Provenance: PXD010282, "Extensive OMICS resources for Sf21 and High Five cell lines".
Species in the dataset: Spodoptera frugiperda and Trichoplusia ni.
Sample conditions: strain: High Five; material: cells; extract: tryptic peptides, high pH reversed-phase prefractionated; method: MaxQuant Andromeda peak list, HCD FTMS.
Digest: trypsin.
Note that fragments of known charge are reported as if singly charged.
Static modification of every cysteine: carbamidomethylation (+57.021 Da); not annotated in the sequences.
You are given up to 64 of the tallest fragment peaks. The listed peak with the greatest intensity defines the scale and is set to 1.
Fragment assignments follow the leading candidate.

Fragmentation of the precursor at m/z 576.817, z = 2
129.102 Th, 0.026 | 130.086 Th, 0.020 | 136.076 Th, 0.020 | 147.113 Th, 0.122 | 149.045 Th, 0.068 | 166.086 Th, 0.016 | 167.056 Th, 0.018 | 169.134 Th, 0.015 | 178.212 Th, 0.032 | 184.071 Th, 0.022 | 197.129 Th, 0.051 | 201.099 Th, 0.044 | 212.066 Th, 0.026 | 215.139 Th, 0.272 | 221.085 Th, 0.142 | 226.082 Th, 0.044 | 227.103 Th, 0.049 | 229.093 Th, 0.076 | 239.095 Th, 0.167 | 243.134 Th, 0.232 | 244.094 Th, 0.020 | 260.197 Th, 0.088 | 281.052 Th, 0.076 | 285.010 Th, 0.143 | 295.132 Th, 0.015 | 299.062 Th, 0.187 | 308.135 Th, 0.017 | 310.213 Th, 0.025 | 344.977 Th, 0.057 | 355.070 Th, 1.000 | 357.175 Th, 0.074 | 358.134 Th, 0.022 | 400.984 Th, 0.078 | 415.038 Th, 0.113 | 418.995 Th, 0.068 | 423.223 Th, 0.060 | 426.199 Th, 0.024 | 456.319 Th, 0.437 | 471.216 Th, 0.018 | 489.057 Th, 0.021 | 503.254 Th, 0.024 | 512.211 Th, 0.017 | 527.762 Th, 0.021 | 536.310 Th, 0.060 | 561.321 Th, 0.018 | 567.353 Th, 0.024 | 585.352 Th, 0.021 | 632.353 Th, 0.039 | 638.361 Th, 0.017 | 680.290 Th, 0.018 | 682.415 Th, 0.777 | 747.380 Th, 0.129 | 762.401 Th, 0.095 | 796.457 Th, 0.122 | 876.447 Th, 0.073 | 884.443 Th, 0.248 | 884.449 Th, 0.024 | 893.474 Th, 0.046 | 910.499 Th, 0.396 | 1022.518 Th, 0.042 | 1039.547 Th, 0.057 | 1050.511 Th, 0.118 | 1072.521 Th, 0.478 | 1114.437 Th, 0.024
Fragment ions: y1-H2O = 129.10 | y1-NH3 = 130.09 | y1 = 147.11 | int. PV-CO = 169.13 | int. PV = 197.13 | int. NN-CO = 201.10 | a2 = 215.14 | int. EN-H2O = 226.08 | int. PE = 227.10 | int. NN = 229.09 | b2 = 243.13 | int. EN = 244.09 | y2 = 260.20 | int. PVI = 310.21 | b3 = 357.18 | int. ENN = 358.13 | int. PEPV = 423.22 | y4 = 456.32 | b4 = 471.22 | int. PEPVI = 536.31 | y5-H2O = 567.35 | b6-NH3 = 680.29 | y6 = 682.42 | y7 = 796.46 | y8-NH3 = 893.47 | y8 = 910.50 | y9-NH3 = 1022.52 | y9 = 1039.55
Matches:
  LENNPEPVIK	0.99
Explained intensity: 47%
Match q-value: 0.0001
Measured neutral mass: 1151.619 Da
Residues whose order the peaks leave open: P5-E6, P7-V8